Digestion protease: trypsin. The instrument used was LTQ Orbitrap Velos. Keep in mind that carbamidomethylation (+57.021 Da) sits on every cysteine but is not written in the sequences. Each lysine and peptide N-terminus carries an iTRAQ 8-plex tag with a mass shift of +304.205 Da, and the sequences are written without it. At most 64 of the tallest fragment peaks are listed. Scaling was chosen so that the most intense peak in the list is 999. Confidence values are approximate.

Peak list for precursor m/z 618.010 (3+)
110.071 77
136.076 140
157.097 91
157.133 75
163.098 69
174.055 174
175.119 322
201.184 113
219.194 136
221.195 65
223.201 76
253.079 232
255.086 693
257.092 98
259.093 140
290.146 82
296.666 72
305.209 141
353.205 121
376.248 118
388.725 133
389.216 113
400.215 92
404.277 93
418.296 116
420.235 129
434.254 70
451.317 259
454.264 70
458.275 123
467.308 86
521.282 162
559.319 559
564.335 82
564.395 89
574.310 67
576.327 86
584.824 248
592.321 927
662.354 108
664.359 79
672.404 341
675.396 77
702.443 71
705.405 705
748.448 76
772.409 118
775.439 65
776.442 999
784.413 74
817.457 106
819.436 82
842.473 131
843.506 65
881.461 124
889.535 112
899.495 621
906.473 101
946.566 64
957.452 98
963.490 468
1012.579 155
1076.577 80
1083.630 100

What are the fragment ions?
{"175.12": "y1 +R", "290.15": "y2 +D", "389.22": "y3 +V", "559.32": "y5 +GL", "672.40": "y6 +L", "819.44": "y7 +M(+15.99)", "906.47": "y8 +S", "963.49": "y9 +G", "1076.58": "y10 +I", "574.31": "y11 2+ +A", "420.24": "b1 +D", "521.28": "b2 +T", "592.32": "b3 +A", "705.41": "b4 +L", "776.44": "b5 +A", "889.54": "b6 +I", "946.57": "b7 +G", "842.47": "y8-CH4SO", "899.50": "y9-CH4SO", "1012.58": "y10-CH4SO", "564.34": "a3", "748.45": "a5"}

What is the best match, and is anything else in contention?
DTALAIGSM(+15.99)LGLVDR
Posterior probability: 99%

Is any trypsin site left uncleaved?
Missed sites: 0.

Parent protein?
Cation-transporting P-type ATPase N-terminal domain-containing protein (PHATRDRAFT_23629, B7GCD8), residues 609 to 623.